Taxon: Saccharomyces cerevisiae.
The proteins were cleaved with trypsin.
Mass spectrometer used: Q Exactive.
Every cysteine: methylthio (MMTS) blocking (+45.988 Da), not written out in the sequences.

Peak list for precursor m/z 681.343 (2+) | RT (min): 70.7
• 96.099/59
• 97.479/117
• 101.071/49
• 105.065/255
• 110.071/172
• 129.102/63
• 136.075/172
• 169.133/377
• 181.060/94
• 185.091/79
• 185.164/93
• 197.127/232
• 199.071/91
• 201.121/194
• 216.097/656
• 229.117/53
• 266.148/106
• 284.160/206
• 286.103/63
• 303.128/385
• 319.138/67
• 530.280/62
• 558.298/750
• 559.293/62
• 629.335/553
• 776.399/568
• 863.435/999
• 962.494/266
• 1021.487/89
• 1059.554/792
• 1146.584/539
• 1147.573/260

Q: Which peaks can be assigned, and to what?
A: imm(Q) (101.07); internal PV-CO (169.13); internal SP (185.09); internal PV (197.13); b2-NH3+ (199.07); b2+ (216.10); internal SPV-H2O (266.15); internal SPV (284.16); b3-NH3+ (286.10); b3+ (303.13); y10++ (530.28); y5+ (558.30); y6+ (629.34); y7+ (776.40); y8+ (863.44); y9+ (962.49); y10+ (1059.55); y11+ (1146.58)

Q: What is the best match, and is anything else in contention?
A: SQSPVSFAPTQGR 0.99

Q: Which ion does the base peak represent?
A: m/z: 863.435 | Ion: y8+ | Description: the last 8 residues (SFAPTQGR), charge 1+